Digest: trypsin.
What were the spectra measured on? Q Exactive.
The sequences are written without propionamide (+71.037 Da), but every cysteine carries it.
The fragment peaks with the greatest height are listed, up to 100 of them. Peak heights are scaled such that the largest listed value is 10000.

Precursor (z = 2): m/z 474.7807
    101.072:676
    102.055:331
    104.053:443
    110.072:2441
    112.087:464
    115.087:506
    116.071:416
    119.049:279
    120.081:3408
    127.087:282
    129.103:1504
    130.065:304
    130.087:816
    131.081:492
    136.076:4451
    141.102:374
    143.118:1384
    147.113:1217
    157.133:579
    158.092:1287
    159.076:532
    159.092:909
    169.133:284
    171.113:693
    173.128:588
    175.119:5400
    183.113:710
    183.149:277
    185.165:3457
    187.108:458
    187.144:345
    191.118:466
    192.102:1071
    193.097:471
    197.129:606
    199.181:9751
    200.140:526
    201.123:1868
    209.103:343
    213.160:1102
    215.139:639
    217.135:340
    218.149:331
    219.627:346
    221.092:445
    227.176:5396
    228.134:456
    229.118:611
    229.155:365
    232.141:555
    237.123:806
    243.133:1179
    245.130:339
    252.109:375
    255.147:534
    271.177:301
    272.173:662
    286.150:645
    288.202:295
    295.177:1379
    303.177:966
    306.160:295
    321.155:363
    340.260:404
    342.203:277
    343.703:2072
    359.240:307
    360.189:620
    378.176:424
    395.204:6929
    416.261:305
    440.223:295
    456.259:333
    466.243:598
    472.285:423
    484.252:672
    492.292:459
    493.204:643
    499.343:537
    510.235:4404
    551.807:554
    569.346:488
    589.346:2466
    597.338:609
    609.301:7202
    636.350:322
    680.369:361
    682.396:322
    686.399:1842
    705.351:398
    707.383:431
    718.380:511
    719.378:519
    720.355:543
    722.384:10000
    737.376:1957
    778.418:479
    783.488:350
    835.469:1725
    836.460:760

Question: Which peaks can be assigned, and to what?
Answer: 175.119 y1, 395.204 y3, 510.235 y4, 609.301 y5, 722.384 y6, 835.469 y7, 227.176 b2, 340.260 b3, 158.092 y1-NH3, 321.155 y2-NH3, 378.176 y3-NH3, 493.204 y4-NH3, 199.181 a2, 185.165 internal-IV-CO, 193.097 internal-GY-CO, 213.160 internal-IV, 221.092 internal-GY, 112.087 imm R-NH3, 136.076 imm Y

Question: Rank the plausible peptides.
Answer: LLIVDGYR
Match probability: 0.99

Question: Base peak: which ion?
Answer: The annotation at m/z 722.384 is y6, which stands for the last 6 residues (IVDGYR), charge 1+.

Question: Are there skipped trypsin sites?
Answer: No site was missed.

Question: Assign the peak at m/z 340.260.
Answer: The signal at m/z 340.260 corresponds to b3, namely the first 3 residues (LLI), charge 1+.

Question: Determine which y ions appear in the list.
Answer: y1, y3, y4, y5, y6 and y7.